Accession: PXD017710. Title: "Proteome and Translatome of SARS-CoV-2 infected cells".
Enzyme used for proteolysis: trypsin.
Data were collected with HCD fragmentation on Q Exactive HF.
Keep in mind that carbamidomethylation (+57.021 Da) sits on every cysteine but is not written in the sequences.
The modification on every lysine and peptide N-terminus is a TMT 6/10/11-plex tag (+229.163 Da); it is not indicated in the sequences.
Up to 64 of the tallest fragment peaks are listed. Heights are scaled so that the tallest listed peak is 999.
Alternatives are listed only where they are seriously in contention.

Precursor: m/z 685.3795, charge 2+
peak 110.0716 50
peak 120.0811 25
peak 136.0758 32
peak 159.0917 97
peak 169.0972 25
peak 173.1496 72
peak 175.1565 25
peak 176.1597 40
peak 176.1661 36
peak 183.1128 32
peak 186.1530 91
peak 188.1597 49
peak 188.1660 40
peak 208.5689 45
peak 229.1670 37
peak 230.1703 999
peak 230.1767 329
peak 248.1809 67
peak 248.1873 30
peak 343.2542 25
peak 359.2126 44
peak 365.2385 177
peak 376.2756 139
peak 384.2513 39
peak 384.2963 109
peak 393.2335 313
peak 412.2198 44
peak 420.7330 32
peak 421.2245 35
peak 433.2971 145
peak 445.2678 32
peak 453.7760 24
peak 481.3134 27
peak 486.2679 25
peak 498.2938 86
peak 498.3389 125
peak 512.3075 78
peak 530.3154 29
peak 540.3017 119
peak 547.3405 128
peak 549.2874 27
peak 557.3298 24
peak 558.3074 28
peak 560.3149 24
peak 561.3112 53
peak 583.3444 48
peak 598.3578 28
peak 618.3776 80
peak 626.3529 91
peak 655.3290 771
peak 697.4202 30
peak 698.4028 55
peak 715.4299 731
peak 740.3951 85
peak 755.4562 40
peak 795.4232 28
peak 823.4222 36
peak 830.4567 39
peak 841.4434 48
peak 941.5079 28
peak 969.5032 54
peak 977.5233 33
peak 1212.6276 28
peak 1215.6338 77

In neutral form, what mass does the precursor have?
Neutral mass: 1368.744 Da; formula: (m/z − 1.00728) × 2.

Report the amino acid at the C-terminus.
The residue is lysine (K).

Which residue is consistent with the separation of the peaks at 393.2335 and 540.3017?
The gap comes to 147.0682. The residue that fits is phenylalanine (F), residue mass 147.0684.

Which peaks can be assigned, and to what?
- 376.28: y1
- 433.30: y2
- 547.34: y3
- 618.38: y4
- 715.43: y5
- 830.46: y6
- 977.52: y7
- 393.23: b1
- 540.30: b2
- 655.33: b3
- 823.42: b5
- 530.32: y3-17
- 698.40: y5-17
- 365.24: a1
- 512.31: a2
- 795.42: a5
- 169.10: PA internal
- 120.08: Imm-F
- 136.08: Imm-Y
- 230.17: cleaved tag

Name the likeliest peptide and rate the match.
YFDPANGK (99%)

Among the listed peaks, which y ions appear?
y1, y2, y3, y4, y5, y6 and y7.

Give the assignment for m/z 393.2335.
You are looking at b1 at m/z 393.2335, which corresponds to the first residue (Y), charge 1+.

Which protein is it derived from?
Elongation factor 2 (EEF2, P13639), residues 265 to 272.